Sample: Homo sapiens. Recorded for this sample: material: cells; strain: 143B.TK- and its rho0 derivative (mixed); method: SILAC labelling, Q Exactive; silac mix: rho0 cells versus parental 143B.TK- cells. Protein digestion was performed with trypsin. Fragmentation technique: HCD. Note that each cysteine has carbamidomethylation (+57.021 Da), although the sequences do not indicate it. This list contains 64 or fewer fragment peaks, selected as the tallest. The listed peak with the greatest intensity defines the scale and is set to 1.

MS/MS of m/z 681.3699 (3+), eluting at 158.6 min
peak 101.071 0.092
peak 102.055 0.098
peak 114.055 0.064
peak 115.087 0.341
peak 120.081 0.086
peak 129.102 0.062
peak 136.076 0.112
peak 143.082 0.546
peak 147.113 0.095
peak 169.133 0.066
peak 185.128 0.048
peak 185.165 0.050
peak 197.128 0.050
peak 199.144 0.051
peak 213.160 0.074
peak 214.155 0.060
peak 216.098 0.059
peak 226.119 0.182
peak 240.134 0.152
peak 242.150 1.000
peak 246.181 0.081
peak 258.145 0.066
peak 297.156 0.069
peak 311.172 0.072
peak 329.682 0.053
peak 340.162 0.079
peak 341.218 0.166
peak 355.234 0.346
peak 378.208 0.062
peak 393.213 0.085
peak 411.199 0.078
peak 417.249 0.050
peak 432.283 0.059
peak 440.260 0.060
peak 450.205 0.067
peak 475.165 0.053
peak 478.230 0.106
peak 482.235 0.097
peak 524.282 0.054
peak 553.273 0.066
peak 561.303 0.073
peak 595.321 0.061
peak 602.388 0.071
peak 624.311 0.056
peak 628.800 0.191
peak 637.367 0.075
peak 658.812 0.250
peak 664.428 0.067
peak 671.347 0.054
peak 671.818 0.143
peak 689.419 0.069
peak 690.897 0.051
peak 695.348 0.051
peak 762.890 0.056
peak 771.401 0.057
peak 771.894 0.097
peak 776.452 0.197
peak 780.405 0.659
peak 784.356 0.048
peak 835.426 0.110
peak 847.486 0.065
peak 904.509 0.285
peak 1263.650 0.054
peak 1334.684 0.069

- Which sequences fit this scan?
  [+43.0058]-VVLQPQAGSSQGASSGLSVVK (0.99)

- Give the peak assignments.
  242.150  b_2
780.405  y_17(2+)
143.082  b_1
355.234  b_3
115.087  a_1
904.509  y_10
776.452  y_8
226.119  int QP
341.218  int VLQ
240.134  int SGL-H2O
835.426  y_18-H2O(2+)
771.894  y_17-NH3(2+)
147.113  y_1
101.071  Q immonium
246.181  y_2
213.160  int VL
602.388  y_6
689.419  y_7
1334.684  y_15
297.156  int PQA
258.145  int SGL
847.486  y_9
129.102  y_1-H2O
214.155  a_2
432.283  y_4
216.098  int SQ
771.401  y_17-H2O(2+)
1263.650  y_14
199.144  int VV
185.165  int VL-CO